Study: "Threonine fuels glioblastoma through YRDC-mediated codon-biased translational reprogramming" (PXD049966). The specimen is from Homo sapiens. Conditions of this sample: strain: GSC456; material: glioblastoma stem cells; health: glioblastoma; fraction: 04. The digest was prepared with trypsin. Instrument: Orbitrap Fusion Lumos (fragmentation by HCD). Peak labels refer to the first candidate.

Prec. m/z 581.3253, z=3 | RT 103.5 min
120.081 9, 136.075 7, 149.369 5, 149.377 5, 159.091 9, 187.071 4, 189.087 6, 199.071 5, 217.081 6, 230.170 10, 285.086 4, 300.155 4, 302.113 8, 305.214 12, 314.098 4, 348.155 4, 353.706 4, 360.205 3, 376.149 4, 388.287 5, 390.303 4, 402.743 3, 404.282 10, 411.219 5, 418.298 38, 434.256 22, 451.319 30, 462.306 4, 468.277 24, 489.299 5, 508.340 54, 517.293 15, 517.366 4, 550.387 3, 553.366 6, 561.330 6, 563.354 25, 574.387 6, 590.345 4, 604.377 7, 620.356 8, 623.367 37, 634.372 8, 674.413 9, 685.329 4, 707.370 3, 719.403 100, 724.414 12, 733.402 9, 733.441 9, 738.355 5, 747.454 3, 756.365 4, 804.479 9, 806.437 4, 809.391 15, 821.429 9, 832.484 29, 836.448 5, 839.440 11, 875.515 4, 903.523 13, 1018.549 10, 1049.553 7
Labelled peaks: [(159.091, "imm. W"), (187.071, "internal-AD"), (189.087, "internal-DT-CO"), (199.071, "internal-DT-H2O"), (217.081, "internal-DT"), (300.155, "internal-DLA"), (302.113, "internal-WD"), (305.214, "intact tag"), (353.706, "y4-H2O++"), (390.303, "a1+"), (411.219, "y5-H2O++"), (418.298, "b1+"), (451.319, "y1+"), (508.340, "y2+"), (604.377, "b2+"), (623.367, "y3+"), (719.403, "b3+"), (724.414, "y4+"), (821.429, "y5-H2O+"), (832.484, "b4+"), (839.440, "y5+"), (903.523, "b5+"), (1018.549, "b6+")]
Rank 1: [TMTpro]-IWDLADTDGK[TMTpro]
Match probability: 99%
Other possibilities: none in contention
Modified residues: a TMTpro tag on the N-terminus and a TMTpro tag on K10 | Molecular formula: C66[13C]14H126N14[15N]4O24 | Theoretical neutral mass: 1740.9543 Da | Error: -0.2 ppm | Bond coverage: 9 of 9 | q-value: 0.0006 | Organism: Homo sapiens | Measured neutral mass: 1740.954 Da